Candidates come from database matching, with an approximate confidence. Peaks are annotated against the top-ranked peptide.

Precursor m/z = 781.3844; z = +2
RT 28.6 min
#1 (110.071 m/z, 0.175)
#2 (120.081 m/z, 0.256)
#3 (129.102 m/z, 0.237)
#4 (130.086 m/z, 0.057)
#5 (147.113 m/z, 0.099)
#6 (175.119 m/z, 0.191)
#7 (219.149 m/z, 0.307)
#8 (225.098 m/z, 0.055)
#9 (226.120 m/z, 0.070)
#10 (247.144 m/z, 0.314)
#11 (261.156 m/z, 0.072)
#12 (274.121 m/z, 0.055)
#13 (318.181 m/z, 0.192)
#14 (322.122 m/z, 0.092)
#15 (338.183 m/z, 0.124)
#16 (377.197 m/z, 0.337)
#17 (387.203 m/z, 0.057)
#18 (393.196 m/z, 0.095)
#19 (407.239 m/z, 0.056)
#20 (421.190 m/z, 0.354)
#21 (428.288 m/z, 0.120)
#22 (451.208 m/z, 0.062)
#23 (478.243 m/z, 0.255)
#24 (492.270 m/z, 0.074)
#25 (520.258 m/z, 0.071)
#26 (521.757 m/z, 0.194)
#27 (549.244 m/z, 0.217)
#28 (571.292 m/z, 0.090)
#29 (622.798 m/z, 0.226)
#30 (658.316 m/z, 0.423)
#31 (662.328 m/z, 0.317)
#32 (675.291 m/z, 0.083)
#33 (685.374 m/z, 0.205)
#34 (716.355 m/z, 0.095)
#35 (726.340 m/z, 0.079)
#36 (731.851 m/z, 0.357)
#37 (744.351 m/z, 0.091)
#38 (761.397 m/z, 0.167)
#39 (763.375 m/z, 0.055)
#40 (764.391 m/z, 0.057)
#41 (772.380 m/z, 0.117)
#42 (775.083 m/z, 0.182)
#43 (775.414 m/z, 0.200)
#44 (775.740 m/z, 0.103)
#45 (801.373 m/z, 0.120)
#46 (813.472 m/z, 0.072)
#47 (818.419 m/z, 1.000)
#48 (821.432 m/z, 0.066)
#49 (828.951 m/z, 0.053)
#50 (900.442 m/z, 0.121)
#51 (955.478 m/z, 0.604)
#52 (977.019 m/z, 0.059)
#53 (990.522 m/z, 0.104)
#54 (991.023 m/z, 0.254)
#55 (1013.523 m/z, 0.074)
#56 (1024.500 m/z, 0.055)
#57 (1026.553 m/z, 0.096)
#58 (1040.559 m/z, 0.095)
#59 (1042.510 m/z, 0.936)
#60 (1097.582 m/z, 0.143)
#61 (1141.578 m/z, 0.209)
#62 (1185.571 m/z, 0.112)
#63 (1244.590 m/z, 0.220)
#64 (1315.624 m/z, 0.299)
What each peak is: 175.119 y1 +R | 377.197 y3 +MA | 549.244 y5 +GD | 662.328 y6 +L | 761.397 y7 +V | 818.419 y8 +G | 955.478 y9 +H | 478.243 y9++ | 1042.510 y10 +S | 521.757 y10++ | 1141.578 y11 +V | 571.292 y11++ | 1244.590 y12 +C | 622.798 y12++ | 1315.624 y13 +A | 658.316 y13++ | 731.851 y14++ +F | 247.144 b2 +VF | 318.181 b3 +A | 421.190 b4 +C | 520.258 b5 +V | 744.351 b7 +SH | 801.373 b8 +G | 900.442 b9 +V | 1013.523 b10 +L | 1185.571 b12 +GD | 1024.500 y10-H2O | 726.340 b7-H2O | 219.149 a2 | 393.196 a4 | 716.355 a7 | 772.380 prec-H2O++ | 225.098 internal-SH | 274.121 internal-ACV | 322.122 internal-FAC | 407.239 internal-HGVL | 110.071 Imm-H | 120.081 Imm-F
Candidate peptides:
* VFACVSHGVLGDMAR: 0.99
PTMs: none
Bond coverage: 12 of 14
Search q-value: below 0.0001

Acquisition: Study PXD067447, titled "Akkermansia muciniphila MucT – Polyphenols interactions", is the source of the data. The sample comes from Akkermansia muciniphila ATCC BAA-835. Conditions of this sample: strain: MucT (ATCC BAA-835); material: cells; medium: basal medium; treatment: vehicle control; time: 21 h. Proteins were digested with trypsin. Tandem mass spectra were obtained on Orbitrap Exploris 480 by means of HCD fragmentation.